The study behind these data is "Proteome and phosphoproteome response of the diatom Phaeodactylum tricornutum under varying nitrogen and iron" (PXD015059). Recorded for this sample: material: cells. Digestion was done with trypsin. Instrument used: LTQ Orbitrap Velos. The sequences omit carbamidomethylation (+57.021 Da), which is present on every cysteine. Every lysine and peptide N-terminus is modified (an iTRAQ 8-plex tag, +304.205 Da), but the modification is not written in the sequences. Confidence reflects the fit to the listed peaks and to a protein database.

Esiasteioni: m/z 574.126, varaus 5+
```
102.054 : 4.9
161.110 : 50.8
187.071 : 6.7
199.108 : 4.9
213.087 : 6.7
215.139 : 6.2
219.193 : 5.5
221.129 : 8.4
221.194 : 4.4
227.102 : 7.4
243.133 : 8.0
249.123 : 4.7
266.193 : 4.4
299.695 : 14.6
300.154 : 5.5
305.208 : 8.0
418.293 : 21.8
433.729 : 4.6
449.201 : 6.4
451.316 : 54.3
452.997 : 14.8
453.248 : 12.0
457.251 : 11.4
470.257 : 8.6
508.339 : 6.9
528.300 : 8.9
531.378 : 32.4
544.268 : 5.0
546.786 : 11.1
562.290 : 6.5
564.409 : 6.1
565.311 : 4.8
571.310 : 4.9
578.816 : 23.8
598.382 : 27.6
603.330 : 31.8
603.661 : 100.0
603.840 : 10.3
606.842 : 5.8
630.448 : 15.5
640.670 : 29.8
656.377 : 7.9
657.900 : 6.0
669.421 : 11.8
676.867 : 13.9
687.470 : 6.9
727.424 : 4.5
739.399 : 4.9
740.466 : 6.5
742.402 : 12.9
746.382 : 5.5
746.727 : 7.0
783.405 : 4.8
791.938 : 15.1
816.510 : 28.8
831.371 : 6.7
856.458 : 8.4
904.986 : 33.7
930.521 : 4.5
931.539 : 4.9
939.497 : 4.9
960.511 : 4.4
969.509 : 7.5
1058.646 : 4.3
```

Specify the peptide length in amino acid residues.
20 residues long.

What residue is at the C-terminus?
Arginine, R.

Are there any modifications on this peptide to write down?
The answer is yes: deamidation on Q9.

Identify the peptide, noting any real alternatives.
LLVGEIEPQ(+0.98)VGDVWKHPNAR
Probability correct: 98%

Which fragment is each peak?
457.251 (y4), 606.842 (y7(2+)), 656.377 (y8(2+)), 742.402 (y10(2+)), 791.938 (y11(2+)), 528.300 (y11(3+)), 856.458 (y12(2+)), 571.310 (y12(3+)), 904.986 (y13(2+)), 603.661 (y13(3+)), 969.509 (y14(2+)), 746.382 (y17(3+)), 418.293 (b1), 531.378 (b2), 630.448 (b3), 687.470 (b4), 816.510 (b5), 1058.646 (b7), 960.511 (y14-H2O(2+)), 187.071 (internal GE), 199.108 (internal EP-CO), 215.139 (internal EI-CO), 227.102 (internal EP), 243.133 (internal EI), 300.154 (internal GEI), 102.054 (Imm-E)

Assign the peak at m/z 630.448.
Ion: b3. m/z: 630.448. Corresponds to the first 3 residues (LLV), charge 1+.